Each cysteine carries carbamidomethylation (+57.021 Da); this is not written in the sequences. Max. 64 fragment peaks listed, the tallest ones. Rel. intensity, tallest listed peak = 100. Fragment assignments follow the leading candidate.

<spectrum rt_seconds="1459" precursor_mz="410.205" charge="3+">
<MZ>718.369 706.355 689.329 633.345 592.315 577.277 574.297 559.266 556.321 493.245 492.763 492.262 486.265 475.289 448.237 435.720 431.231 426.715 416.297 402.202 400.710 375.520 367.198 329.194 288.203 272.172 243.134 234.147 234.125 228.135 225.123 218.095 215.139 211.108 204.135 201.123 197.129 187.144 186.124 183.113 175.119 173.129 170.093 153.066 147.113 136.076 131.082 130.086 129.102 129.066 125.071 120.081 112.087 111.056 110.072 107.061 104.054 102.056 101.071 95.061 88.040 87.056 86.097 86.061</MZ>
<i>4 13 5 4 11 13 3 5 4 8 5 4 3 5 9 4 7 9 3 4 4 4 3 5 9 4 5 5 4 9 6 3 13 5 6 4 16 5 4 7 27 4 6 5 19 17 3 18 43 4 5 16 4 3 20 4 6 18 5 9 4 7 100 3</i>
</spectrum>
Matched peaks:
| m/z | ion |
|---|---|
| 147.11 | y1 +K |
| 475.29 | y4 +SQL |
| 435.72 | y7^2+ +EEH |
| 492.26 | y8^2+ +I |
| 129.10 | y1-H2O |
| 130.09 | y1-NH3 |
| 426.72 | y7-H2O^2+ |
| 87.06 | a1 |
| 218.10 | a2 |
| 86.10 | imm L/I |
| 101.07 | imm Q |
| 102.06 | imm E |
| 104.05 | imm M |
| 110.07 | imm H |
| 492.76 | y8^2+ 13C |
Peptide: NMIEEHSQLK, 90%
Mods: none
Molecular formula: C51H85N15O18S
Monoisotopic mass: 1227.5918 Da
Share of listed intensity explained: 45%
Source protein: Triple functional domain protein (TRIO, O75962)
Position in protein: 255-264
Stretches of unproven order: N1-M2, E4-H6, S7-L9

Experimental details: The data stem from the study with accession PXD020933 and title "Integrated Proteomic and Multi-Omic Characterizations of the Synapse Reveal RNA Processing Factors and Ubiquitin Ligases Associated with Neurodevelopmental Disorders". The study covers Homo sapiens and Mus musculus. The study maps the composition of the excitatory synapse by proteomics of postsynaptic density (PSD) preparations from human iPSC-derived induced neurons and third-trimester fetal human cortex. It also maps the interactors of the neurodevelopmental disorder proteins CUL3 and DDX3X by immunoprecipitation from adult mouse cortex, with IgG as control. The sample: strain: hiPSC-derived induced neurons; material: induced neurons; time: 3 weeks; extract: postsynaptic density fraction. Proteolytic enzyme: trypsin. The instrument in this experiment was Q Exactive; ions were fragmented by HCD.